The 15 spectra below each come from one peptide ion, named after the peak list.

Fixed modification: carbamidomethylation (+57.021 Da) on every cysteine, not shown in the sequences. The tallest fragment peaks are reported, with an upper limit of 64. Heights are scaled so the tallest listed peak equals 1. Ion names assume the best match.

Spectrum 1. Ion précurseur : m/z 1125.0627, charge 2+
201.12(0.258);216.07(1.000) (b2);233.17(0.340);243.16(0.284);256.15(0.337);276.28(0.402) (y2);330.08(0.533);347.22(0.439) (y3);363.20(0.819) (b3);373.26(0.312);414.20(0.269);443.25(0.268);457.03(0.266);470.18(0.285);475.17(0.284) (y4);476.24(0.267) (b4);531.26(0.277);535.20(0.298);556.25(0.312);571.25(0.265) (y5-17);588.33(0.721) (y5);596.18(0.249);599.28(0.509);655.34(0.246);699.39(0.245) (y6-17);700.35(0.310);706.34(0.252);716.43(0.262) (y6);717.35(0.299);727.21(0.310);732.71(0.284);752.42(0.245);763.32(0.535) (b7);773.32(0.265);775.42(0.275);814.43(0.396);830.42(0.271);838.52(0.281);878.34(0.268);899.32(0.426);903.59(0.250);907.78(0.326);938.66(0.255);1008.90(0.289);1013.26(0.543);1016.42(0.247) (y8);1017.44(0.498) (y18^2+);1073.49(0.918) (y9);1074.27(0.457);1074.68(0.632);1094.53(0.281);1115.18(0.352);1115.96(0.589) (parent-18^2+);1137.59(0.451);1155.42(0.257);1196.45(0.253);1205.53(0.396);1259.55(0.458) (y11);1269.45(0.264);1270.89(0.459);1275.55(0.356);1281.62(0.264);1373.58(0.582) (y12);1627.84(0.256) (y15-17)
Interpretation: SQFLEGTLNSVGNWQLQAEK, probability 0.99
Formula: C99H153N27O33
Matched intensity: 37%
Bond coverage: 13 of 19
Precursor neutral mass: 2248.111 Da

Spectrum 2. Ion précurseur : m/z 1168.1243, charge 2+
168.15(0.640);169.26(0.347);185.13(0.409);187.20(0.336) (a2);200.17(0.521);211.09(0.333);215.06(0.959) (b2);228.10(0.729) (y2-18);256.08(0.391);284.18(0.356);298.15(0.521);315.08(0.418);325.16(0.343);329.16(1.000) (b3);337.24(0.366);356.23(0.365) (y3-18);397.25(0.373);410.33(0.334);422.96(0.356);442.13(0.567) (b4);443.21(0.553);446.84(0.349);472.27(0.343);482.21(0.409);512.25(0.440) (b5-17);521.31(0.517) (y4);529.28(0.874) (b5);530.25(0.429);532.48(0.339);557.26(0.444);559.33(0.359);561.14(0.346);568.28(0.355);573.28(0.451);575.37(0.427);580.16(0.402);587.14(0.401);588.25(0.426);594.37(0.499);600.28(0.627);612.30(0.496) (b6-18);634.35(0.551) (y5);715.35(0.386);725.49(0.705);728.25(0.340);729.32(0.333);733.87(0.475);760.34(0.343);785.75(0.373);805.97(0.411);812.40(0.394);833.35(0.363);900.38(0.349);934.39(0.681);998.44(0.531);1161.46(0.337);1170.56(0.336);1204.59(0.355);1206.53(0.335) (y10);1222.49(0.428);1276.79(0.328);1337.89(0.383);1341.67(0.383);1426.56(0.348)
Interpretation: TINISTLGDTLSENLELFQVK, probability 0.90
Formula: C103H171N25O36
Matched intensity: 25%
Bond coverage: 7 of 20
Precursor neutral mass: 2334.234 Da

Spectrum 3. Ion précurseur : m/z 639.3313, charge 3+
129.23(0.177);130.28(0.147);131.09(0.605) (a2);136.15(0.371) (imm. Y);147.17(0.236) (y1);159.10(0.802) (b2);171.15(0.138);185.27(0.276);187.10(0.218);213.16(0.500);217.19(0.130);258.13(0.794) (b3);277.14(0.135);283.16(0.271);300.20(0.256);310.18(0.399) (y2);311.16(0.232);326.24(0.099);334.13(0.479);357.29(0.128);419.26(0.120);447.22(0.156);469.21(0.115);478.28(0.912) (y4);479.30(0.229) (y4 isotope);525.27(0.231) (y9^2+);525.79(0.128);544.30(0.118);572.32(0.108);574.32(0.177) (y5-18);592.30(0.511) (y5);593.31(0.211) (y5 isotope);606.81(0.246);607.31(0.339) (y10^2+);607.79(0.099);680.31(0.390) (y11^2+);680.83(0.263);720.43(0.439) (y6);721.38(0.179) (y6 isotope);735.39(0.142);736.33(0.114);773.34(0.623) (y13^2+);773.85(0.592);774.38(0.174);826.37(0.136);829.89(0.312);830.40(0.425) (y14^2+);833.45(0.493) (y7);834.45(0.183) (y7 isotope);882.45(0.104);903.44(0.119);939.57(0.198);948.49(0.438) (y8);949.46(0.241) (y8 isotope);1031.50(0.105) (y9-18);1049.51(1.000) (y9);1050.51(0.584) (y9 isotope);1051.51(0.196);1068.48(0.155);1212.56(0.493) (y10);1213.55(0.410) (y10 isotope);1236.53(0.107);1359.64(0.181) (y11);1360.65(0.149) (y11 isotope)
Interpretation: SAVLGEFYTDLKNPAYK, probability 0.99
Formula: C89H134N20O27
Matched intensity: 64%
Bond coverage: 13 of 16
Precursor neutral mass: 1914.972 Da

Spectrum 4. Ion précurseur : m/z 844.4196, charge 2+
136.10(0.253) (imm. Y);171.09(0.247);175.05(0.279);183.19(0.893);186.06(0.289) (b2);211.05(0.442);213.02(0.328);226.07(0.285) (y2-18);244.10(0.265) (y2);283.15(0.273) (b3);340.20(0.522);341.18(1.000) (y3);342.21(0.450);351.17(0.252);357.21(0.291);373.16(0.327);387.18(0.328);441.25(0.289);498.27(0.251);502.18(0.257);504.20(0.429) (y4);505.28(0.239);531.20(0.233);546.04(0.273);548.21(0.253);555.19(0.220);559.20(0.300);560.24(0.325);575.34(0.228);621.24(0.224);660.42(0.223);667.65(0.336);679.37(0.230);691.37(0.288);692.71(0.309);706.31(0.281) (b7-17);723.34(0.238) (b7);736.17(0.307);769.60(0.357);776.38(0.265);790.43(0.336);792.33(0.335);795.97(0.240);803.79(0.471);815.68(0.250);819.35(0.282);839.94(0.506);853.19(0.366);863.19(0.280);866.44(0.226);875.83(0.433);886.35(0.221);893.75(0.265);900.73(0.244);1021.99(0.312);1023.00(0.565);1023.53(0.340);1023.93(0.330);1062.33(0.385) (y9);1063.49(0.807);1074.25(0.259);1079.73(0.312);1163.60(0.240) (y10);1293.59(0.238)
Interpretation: ANPIETPFQADYPPK, probability 0.90
Formula: C78H114N18O24
Matched intensity: 18%
Bond coverage: 8 of 14
Precursor neutral mass: 1686.825 Da

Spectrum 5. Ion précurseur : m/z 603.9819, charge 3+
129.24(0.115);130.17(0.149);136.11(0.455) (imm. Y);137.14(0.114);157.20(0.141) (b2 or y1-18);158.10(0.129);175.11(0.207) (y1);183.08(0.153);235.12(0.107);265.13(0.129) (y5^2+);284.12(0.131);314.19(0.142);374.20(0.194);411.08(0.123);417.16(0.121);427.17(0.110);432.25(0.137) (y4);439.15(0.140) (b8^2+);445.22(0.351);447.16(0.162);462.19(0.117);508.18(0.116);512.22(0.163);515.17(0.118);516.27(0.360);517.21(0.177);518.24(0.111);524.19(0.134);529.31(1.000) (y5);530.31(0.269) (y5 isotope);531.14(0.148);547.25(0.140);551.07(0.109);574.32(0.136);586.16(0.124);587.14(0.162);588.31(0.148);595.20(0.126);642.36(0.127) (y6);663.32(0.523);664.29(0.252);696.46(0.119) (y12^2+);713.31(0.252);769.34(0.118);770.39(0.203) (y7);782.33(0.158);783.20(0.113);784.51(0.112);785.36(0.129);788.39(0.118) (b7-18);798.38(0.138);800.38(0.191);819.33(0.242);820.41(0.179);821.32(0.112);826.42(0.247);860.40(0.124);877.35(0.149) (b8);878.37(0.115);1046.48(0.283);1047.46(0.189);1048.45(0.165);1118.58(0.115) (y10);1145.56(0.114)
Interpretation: GVVYCLNAYQIPIGSR, probability 0.99
Formula: C81H128N22O23S
Matched intensity: 29%
Bond coverage: 8 of 15
Precursor neutral mass: 1808.924 Da

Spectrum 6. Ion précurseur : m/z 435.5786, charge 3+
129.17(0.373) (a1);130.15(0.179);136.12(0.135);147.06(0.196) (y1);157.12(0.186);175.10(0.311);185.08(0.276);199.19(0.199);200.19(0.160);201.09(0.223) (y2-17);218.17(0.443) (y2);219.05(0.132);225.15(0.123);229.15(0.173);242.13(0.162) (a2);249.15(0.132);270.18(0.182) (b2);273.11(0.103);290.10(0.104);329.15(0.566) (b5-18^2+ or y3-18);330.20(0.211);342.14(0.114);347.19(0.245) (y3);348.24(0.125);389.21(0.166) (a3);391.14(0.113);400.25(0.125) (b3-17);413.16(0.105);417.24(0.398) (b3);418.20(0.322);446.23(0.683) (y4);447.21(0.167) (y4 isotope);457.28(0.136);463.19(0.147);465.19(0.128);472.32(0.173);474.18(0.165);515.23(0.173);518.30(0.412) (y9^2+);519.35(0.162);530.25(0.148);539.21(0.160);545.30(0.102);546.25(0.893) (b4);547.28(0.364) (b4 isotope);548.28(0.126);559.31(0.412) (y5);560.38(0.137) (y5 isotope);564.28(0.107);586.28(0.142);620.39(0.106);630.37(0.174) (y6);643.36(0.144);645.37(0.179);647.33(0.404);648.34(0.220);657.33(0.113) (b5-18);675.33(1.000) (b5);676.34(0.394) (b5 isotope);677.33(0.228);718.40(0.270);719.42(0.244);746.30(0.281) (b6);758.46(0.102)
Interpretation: RLFEEALVEAK, probability 0.99
Formula: C59H97N15O18
Matched intensity: 54%
Bond coverage: 9 of 10
Precursor neutral mass: 1303.714 Da

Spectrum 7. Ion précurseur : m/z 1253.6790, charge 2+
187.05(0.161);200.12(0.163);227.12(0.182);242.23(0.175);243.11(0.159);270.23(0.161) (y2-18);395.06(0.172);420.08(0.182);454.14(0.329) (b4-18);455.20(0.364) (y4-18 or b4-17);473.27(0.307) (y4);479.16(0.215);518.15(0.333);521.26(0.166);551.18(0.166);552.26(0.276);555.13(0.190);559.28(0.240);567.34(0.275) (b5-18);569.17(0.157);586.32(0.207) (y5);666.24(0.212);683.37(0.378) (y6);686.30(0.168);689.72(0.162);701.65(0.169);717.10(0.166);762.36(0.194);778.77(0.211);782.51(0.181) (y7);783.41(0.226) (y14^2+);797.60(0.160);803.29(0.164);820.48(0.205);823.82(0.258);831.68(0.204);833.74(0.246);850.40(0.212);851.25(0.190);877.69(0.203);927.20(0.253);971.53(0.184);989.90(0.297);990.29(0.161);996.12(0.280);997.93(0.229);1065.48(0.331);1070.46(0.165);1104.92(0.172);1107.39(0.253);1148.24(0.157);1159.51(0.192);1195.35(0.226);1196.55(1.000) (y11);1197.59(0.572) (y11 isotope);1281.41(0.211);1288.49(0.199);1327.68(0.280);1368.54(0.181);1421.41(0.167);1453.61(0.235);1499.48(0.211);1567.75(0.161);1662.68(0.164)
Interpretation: ELTQIIQDLQQPSTEVPLGQLR, probability 0.90
Formula: C109H184N30O37
Matched intensity: 27%
Bond coverage: 6 of 21
Precursor neutral mass: 2505.343 Da

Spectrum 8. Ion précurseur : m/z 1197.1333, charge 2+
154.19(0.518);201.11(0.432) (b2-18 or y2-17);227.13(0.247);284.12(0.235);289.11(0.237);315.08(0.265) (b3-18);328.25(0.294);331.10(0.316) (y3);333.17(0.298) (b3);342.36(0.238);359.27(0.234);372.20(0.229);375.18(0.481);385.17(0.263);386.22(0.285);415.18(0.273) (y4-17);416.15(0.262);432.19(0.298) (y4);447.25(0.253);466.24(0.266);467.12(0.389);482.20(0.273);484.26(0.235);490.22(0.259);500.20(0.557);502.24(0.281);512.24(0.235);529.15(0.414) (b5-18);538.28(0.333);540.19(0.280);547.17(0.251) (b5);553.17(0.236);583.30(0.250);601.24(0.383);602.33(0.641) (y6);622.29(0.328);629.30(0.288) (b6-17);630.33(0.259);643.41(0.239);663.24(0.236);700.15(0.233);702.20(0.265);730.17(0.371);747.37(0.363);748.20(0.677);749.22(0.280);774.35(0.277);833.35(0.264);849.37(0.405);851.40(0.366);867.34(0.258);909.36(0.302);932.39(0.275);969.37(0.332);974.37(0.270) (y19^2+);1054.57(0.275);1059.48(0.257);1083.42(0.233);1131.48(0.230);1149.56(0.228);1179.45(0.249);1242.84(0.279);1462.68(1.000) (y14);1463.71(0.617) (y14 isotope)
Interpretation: AFNLTVITAPGYEADDILGTLAK, probability 0.90
Formula: C109H173N25O35
Matched intensity: 26%
Bond coverage: 7 of 22
Precursor neutral mass: 2392.252 Da

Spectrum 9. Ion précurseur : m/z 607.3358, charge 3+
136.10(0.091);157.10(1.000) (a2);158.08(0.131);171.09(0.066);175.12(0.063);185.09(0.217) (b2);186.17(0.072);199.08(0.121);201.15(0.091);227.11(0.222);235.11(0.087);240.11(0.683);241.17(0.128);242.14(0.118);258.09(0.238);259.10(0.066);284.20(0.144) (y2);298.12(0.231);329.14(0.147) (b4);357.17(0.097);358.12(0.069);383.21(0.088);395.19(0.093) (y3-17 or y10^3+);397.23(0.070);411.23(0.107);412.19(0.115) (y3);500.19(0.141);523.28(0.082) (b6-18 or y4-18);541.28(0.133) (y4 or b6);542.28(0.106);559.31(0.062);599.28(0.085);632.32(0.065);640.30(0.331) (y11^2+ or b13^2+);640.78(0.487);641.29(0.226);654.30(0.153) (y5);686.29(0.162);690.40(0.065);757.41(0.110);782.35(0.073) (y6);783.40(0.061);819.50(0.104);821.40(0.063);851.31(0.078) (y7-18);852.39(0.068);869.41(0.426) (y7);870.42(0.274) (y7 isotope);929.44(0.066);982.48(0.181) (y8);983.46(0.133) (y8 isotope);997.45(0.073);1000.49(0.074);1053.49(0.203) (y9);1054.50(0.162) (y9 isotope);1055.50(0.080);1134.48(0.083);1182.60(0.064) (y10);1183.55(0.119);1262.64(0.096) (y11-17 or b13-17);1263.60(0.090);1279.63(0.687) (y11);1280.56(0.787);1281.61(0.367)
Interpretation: AIGSLVPEALSQLEQHK, probability 0.99
Formula: C80H134N22O26
Matched intensity: 43%
Bond coverage: 11 of 16
Precursor neutral mass: 1818.986 Da

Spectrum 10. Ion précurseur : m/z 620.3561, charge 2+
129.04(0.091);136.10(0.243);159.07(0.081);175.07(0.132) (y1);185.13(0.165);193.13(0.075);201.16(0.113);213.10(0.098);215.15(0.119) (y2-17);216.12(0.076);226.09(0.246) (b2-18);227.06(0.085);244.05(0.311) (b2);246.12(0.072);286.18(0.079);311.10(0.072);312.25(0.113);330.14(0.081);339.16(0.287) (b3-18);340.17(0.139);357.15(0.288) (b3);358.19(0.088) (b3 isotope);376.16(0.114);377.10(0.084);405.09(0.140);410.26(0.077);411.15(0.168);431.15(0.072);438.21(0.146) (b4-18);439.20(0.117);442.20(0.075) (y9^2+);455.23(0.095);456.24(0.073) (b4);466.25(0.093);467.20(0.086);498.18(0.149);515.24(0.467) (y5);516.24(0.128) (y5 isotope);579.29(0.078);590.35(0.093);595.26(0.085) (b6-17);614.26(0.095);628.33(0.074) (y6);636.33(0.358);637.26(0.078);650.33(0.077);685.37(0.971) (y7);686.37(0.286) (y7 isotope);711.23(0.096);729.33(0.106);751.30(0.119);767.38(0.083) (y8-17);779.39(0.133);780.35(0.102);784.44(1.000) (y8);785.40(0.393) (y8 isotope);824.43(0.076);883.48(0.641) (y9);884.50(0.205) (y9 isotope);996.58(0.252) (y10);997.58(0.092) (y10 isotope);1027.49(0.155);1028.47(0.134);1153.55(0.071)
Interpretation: QDIVVGLPVSGR, probability 0.99
Formula: C54H94N16O17
Matched intensity: 59%
Bond coverage: 7 of 11
Precursor neutral mass: 1238.698 Da

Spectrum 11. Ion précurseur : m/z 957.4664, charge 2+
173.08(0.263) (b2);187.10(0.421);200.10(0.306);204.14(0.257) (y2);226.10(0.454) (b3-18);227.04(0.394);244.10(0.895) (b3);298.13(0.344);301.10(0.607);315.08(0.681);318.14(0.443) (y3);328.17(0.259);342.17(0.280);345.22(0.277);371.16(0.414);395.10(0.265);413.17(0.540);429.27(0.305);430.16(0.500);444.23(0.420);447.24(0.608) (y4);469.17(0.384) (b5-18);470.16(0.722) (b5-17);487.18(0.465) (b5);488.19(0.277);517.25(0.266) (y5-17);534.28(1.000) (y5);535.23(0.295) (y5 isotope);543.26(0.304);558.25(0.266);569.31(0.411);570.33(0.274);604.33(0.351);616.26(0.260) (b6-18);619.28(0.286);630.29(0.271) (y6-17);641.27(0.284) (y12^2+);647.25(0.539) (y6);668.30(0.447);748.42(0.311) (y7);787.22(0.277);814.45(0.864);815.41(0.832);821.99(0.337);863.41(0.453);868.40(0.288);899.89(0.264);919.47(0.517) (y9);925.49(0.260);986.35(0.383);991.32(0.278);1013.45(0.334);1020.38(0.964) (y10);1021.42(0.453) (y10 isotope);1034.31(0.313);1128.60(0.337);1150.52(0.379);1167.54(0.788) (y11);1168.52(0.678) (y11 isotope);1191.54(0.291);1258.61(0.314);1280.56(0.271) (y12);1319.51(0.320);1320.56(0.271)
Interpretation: ATAQDFLFTGNTLSENGK, probability 0.99
Formula: C83H128N22O30
Matched intensity: 42%
Bond coverage: 13 of 17
Precursor neutral mass: 1912.918 Da

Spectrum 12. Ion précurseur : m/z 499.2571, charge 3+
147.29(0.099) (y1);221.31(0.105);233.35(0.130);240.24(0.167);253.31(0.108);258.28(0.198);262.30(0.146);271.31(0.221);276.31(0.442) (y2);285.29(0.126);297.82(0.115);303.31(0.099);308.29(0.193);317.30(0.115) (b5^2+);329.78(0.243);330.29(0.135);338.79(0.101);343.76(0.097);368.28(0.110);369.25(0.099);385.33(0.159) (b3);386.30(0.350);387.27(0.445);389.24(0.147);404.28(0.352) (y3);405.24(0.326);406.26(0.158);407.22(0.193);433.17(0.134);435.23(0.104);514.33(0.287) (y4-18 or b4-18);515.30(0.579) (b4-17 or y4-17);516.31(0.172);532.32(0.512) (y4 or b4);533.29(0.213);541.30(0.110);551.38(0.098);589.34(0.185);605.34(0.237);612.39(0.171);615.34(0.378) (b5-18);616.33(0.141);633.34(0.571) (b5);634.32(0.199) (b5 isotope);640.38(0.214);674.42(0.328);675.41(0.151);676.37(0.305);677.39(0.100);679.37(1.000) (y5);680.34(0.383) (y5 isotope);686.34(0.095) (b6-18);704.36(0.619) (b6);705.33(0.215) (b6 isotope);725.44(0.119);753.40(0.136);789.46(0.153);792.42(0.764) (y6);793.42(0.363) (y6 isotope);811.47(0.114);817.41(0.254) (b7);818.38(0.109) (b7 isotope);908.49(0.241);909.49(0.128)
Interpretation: LRDM(ox)TALFQQEK, probability 0.99
Formula: C64H106N18O21S
Matched intensity: 50%
Bond coverage: 7 of 11
Precursor neutral mass: 1494.749 Da

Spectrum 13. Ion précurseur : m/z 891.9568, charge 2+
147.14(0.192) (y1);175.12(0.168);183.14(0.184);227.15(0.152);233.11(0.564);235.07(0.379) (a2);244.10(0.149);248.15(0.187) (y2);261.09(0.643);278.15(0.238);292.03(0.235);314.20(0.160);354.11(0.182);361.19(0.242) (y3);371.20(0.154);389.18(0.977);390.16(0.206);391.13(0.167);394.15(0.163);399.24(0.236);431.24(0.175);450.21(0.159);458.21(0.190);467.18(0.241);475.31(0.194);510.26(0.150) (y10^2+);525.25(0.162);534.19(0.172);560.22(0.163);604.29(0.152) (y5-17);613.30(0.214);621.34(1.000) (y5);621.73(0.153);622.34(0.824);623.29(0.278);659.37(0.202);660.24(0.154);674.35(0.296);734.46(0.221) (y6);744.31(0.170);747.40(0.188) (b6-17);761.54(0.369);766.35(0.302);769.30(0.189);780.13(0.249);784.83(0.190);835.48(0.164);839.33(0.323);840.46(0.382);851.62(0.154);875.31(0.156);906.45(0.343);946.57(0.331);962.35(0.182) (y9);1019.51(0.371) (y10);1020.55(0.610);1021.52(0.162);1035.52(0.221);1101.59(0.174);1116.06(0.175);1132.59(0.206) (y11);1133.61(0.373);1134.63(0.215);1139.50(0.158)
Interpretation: DFPYQIGGGNLPYITK, probability 0.99
Formula: C84H123N19O24
Matched intensity: 20%
Bond coverage: 8 of 15
Precursor neutral mass: 1781.899 Da

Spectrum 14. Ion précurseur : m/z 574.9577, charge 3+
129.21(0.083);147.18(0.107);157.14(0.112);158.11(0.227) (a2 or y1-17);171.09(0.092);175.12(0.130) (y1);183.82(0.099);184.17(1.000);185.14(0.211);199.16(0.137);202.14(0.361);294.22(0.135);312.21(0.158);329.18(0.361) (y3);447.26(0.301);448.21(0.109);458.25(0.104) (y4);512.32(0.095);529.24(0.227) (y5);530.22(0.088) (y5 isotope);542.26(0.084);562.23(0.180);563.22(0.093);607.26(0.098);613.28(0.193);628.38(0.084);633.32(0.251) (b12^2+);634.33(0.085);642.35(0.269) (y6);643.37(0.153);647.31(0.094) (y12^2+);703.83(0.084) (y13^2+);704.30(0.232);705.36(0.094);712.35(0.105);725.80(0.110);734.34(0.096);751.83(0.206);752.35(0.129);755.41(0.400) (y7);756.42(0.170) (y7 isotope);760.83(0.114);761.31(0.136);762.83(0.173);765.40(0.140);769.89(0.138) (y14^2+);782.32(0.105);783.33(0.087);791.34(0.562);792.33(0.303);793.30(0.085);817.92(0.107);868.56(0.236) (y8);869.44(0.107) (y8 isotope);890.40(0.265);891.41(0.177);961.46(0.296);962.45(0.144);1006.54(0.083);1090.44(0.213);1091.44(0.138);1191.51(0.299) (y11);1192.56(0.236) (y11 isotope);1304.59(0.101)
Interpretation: NAMNTGEHLLIAEPGR, probability 0.99
Formula: C72H119N23O24S
Matched intensity: 30%
Bond coverage: 11 of 15
Precursor neutral mass: 1721.851 Da

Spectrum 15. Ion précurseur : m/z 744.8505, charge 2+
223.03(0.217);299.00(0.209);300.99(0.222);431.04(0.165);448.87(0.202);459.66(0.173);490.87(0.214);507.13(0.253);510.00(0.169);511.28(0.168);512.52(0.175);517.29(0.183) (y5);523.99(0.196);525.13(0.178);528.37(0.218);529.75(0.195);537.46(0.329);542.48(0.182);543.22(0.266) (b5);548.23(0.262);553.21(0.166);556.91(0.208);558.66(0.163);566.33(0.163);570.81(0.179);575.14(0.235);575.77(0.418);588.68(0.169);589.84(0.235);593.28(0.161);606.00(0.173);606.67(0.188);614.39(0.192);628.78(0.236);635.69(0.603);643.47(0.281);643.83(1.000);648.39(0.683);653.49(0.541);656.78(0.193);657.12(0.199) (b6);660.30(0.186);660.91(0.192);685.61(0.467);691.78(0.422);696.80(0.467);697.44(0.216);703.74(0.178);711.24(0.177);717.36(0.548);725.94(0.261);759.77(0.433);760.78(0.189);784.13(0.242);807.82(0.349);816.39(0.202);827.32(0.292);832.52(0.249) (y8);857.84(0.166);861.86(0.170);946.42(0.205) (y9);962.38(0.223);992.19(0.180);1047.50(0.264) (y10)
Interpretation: ENPTTNGEEALASR, probability 0.90
Formula: C59H97N19O26
Matched intensity: 8%
Bond coverage: 4 of 13
Precursor neutral mass: 1487.686 Da

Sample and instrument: In terms of species, the sample is from Trichodesmium erythraeum IMS101. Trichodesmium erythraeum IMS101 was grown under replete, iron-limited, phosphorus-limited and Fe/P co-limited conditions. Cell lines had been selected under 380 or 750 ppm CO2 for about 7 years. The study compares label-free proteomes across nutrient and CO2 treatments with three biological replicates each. The protein sample was treated with trypsin for digestion. Mass spectrometer used: Orbitrap Fusion. The fragment scans are low resolution (about ±0.5 m/z).